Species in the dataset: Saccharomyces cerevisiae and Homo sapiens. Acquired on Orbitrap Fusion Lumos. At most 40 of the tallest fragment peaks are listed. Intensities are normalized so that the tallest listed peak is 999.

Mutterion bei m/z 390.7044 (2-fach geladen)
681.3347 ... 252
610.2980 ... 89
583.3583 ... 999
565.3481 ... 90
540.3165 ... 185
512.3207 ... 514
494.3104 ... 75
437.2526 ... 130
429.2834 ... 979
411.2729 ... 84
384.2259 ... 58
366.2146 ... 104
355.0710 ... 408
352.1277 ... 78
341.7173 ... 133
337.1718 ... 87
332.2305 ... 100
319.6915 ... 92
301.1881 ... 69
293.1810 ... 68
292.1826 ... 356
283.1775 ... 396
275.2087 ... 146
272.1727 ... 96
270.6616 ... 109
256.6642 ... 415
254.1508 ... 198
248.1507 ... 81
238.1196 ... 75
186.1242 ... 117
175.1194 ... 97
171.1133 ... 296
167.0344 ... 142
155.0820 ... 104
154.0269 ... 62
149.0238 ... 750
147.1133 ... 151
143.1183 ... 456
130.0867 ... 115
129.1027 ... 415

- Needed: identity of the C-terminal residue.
  Lysine (K)

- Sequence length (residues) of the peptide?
  7 residues in total.

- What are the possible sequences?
  VAT(+79.97)PGKK
P(correct): 99%
Next best: n/a

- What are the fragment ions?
  * 583.3583 = y6-H3PO4+
* 429.2834 = y4+
* 512.3207 = y5-H3PO4+
* 143.1183 = a2+
* 256.6642 = y5-H3PO4++
* 129.1027 = y1-H2O+
* 283.1775 = internal-PGK
* 292.1826 = y6-H3PO4++
* 171.1133 = b2+
* 681.3347 = y6+
* 254.1508 = b3-H3PO4+
* 147.1133 = y1+
* 275.2087 = y2+
* 341.7173 = precursor-H3PO4++
* 186.1242 = internal-GK
* 130.0867 = y1-NH3+
* 155.0820 = internal-PG
* 332.2305 = y3+
* 610.2980 = y5+
* 411.2729 = y4-H2O+
* 352.1277 = b3+

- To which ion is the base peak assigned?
  The peak at m/z 583.3583 belongs to y6-H3PO4+, i.e. the last 6 residues (ATPGKK), charge 1+ after loss of phosphoric acid.

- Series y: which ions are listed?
  y1, y2, y3, y4, y5 and y6.